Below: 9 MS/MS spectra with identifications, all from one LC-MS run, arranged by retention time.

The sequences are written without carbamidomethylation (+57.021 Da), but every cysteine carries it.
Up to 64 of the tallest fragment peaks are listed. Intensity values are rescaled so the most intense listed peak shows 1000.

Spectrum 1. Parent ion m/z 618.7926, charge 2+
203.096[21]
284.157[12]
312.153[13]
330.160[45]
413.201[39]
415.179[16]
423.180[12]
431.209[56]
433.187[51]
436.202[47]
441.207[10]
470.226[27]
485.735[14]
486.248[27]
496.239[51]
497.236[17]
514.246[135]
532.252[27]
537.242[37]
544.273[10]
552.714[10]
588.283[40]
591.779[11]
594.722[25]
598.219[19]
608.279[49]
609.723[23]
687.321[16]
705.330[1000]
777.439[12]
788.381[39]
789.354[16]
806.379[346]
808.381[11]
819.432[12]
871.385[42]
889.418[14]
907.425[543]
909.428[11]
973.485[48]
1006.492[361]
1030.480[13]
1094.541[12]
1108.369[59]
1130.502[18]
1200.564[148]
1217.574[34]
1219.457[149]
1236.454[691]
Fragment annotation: 537.24: y4 | 608.28: y5 | 705.33: y6 | 806.38: y7 | 907.43: y8 | 1006.49: y9 | 330.16: b3 | 431.21: b4 | 532.25: b5 | 687.32: y6-H2O | 789.35: y7-NH3 | 889.42: y8-H2O | 312.15: b3-H2O | 413.20: b4-H2O | 514.25: b5-H2O
Leading candidate: TEVTTPATCTR
Estimated probability: 99%
Chemical formula: C49H85N15O20S
Protein's organism: Periconia digitata
Measured neutral mass: 1235.571 Da

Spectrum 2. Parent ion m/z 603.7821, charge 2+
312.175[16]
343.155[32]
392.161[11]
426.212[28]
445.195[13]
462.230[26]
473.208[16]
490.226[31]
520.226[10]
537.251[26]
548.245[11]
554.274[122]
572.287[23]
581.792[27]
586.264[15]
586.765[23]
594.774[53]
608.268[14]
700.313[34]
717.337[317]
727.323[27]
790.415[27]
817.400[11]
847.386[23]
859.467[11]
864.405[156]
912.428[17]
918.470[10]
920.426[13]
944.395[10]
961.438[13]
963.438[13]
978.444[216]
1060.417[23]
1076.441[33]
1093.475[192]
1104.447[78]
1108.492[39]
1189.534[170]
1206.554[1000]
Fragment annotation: 312.18: y2 | 554.27: y4 | 717.34: y5 | 864.41: y6 | 978.44: y7 | 1093.48: y8 | 343.16: b3 | 490.23: b4 | 537.25: y4-NH3 | 700.31: y5-NH3 | 1076.44: y8-NH3 | 462.23: a4 | 594.77: precursor-H2O++ | 1206.55: precursor
Leading candidate: LDNFYQNHR
Estimated probability: 99%
Chemical formula: C53H75N17O16
Protein's organism: Periconia digitata
Measured neutral mass: 1205.550 Da

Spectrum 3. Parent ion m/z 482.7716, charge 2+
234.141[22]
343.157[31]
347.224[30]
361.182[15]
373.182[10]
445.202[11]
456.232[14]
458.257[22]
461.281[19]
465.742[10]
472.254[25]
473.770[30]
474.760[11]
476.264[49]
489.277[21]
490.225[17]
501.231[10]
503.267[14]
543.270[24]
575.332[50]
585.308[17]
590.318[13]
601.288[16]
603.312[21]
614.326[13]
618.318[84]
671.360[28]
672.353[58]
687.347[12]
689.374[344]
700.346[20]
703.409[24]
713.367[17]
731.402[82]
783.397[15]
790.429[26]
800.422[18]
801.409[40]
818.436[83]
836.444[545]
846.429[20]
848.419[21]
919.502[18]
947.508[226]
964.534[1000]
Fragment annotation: 234.14: y2 | 347.22: y3 | 476.26: y4 | 575.33: y5 | 689.37: y6 | 836.44: y7 | 489.28: b4 | 618.32: b5 | 731.40: b6 | 818.44: b7 | 458.26: y4-H2O | 671.36: y6-H2O | 672.35: y6-NH3 | 373.18: b3-NH3 | 472.25: b4-NH3 | 601.29: b5-NH3 | 800.42: b7-H2O | 801.41: b7-NH3 | 461.28: a4 | 703.41: a6 | 473.77: precursor-H2O++ | 964.53: precursor | 343.16: NVE internal | 361.18: FNV internal | 490.23: FNVE internal
Leading candidate: KFNVELSK
Estimated probability: 99%
Chemical formula: C44H73N11O13
Protein's organism: Periconia digitata
Measured neutral mass: 963.529 Da

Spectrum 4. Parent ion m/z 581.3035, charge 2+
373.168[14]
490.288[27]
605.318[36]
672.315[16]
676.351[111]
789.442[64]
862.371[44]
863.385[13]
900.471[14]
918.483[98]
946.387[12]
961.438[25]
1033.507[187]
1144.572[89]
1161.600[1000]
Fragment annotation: 490.29: y4 | 605.32: y5 | 676.35: y6 | 789.44: y7 | 918.48: y8 | 1033.51: y9 | 373.17: b3 | 672.32: b6 | 900.47: y8-H2O | 1161.60: precursor
Leading candidate: KDELADTTLR
Estimated probability: 99%
Chemical formula: C48H84N14O19
Protein's organism: Periconia digitata
Measured neutral mass: 1160.592 Da

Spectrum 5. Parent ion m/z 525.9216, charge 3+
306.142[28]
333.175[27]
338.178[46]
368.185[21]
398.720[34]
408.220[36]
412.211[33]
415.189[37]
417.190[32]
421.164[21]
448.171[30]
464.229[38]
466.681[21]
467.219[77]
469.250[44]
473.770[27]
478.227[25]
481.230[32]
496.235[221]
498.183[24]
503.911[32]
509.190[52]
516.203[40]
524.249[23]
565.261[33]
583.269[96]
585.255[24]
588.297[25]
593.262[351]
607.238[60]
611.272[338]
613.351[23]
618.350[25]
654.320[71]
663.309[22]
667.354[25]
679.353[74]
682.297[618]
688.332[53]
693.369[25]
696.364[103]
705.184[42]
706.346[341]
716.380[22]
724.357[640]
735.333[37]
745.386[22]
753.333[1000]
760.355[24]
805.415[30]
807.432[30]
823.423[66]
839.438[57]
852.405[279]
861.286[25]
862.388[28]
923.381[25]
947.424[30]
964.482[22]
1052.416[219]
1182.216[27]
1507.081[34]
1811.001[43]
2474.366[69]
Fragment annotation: 333.18: y3 | 496.24: y4 | 682.30: y6 | 753.33: y7 | 852.41: y8 | 338.18: b3 | 467.22: b4 | 524.25: b5 | 611.27: b6 | 306.14: b6++ | 724.36: b7 | 823.42: b8 | 412.21: b8++ | 478.23: y4-H2O | 735.33: y7-H2O | 593.26: b6-H2O | 706.35: b7-H2O | 805.42: b8-H2O | 696.36: a7 | 421.16: AGEY internal
Leading candidate: HSIEGSLVAGEYADK
Estimated probability: 99%
Chemical formula: C68H106N18O25
Protein's organism: Periconia digitata
Measured neutral mass: 1574.743 Da

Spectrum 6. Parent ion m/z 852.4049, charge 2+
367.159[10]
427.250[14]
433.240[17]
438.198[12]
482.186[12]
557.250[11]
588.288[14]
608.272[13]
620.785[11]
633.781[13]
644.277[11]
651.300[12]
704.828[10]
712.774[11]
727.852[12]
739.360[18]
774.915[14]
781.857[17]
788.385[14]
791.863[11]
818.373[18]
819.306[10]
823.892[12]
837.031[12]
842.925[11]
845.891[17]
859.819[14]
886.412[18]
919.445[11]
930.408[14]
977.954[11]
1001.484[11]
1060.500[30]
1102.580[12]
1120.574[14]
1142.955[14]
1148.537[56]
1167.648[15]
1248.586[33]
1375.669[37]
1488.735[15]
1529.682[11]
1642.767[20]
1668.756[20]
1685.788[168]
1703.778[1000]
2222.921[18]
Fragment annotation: 588.29: y4 | 818.37: y6 | 1060.50: y8 | 1248.59: y10 | 557.25: b6 | 644.28: b7 | 886.41: b9 | 1529.68: b14 | 930.41: y7-NH3 | 651.30: y11-H2O++ | 367.16: b4-H2O | 438.20: b5-H2O | 739.36: b8-H2O | 1703.78: precursor
Leading candidate: (-17.03)-QSVSATSLETEFHER
Estimated probability: 90%
Chemical formula: C72H110N20O28
Protein's organism: Periconia digitata
Measured neutral mass: 1702.795 Da

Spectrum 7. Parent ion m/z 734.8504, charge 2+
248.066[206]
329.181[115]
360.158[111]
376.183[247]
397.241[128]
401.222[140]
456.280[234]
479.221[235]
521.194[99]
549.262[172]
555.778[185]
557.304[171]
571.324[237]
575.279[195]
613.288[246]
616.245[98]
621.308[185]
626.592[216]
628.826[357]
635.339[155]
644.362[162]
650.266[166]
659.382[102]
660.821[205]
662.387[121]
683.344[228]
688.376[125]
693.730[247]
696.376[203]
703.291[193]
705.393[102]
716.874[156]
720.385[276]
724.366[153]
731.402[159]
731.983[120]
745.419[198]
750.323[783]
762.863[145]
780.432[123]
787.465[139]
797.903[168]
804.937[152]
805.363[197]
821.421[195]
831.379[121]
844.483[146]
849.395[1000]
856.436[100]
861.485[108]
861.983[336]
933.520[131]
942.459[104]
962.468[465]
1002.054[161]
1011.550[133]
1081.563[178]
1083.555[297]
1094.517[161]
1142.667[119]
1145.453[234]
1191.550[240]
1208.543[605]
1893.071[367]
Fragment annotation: 750.32: y6 | 849.40: y7 | 962.47: y8 | 1208.54: y10 | 376.18: b3 | 831.38: y7-H2O | 360.16: IDM internal
Leading candidate: FIDMIVTEEESR
Estimated probability: 90%
Chemical formula: C63H101N15O23S
Protein's organism: Periconia digitata
Measured neutral mass: 1467.686 Da

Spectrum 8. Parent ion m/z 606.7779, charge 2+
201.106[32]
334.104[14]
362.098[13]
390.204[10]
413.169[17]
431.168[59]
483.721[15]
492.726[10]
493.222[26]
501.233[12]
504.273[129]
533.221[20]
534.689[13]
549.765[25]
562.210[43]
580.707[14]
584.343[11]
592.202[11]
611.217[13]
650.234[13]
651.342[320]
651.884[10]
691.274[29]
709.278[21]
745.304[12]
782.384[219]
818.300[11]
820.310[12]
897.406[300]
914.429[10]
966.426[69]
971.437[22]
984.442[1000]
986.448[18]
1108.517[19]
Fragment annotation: 504.27: y4 | 651.34: y5 | 782.38: y6 | 897.41: y7 | 984.44: y8 | 492.73: y8++ | 431.17: b4 | 562.21: b5 | 709.28: b6 | 966.43: y8-H2O | 483.72: y8-H2O++ | 413.17: b4-H2O | 691.27: b6-H2O | 820.31: b7-H2O | 334.10: SDM internal
Leading candidate: DISDMFELSR
Estimated probability: 99%
Chemical formula: C51H81N13O19S
Protein's organism: Periconia digitata
Measured neutral mass: 1211.541 Da

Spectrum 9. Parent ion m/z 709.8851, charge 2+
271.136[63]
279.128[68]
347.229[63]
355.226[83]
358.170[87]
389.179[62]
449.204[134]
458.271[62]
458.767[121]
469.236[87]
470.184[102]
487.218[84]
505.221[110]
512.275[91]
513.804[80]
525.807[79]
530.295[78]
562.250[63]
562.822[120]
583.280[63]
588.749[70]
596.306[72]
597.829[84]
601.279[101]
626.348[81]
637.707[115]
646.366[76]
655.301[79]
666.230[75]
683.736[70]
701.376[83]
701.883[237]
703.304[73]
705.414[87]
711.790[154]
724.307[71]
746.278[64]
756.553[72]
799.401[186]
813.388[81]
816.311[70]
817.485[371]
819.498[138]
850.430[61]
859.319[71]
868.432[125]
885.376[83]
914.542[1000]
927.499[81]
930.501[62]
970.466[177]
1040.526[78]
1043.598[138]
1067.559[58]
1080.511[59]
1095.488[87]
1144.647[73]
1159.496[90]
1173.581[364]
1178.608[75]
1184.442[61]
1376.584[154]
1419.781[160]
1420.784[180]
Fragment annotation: 817.49: y7 | 914.54: y8 | 1043.60: y9 | 505.22: b4 | 562.82: y10-H2O++ | 358.17: b3-H2O | 487.22: b4-H2O | 701.38: precursor-NH3++
Leading candidate: EFVEPPTLLAFR
Estimated probability: 90%
Chemical formula: C68H103N15O18
Protein's organism: Periconia digitata
Measured neutral mass: 1417.756 Da

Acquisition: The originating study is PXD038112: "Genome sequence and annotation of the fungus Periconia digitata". Sample species: Periconia digitata. Experimental condition: strain: Y3 (CNCM I-4278); material: mycelium. The peptides come from proteins digested with trypsin. Recorded on timsTOF Pro.